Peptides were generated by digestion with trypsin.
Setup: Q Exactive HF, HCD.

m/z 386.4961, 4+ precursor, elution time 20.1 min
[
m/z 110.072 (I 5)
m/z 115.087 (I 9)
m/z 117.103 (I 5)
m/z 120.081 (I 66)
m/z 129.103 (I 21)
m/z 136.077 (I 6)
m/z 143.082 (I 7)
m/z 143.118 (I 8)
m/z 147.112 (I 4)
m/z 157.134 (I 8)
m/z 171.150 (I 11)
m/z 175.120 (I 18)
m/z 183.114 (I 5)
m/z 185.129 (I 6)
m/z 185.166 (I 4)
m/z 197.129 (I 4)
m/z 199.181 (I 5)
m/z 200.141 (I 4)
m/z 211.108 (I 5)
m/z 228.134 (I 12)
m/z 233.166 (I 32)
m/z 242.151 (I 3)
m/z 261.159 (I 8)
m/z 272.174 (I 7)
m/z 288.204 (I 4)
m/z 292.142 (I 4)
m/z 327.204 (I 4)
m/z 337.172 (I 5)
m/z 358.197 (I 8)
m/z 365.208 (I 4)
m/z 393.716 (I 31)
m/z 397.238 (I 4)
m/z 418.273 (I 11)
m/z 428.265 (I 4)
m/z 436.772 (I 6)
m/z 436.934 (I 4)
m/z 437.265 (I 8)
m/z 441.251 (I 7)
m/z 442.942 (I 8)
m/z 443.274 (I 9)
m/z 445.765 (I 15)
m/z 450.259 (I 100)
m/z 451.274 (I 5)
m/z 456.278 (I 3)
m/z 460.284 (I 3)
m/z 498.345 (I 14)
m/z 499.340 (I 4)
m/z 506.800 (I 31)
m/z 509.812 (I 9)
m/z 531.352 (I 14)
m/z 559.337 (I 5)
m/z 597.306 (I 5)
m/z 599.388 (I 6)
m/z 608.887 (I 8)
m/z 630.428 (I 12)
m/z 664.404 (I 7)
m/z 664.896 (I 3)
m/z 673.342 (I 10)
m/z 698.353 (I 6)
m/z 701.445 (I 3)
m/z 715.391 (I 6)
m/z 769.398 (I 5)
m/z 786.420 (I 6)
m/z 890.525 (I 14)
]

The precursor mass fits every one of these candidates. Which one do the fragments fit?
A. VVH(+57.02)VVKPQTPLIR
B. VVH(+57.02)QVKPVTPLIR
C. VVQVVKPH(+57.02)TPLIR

Best fit: C

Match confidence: good, 90%
Fragment assignments:
* 110.072 = Imm-H
* 171.150 = a2
* 175.120 = y1
* 288.204 = y2
* 327.204 = b3
* 397.238 = y6^2
* 445.765 = y7^2
* 498.345 = y4
* 509.812 = y8^2
* 599.388 = y5
* 608.887 = y10^2
* 664.404 = y11-17^2
* 890.525 = y7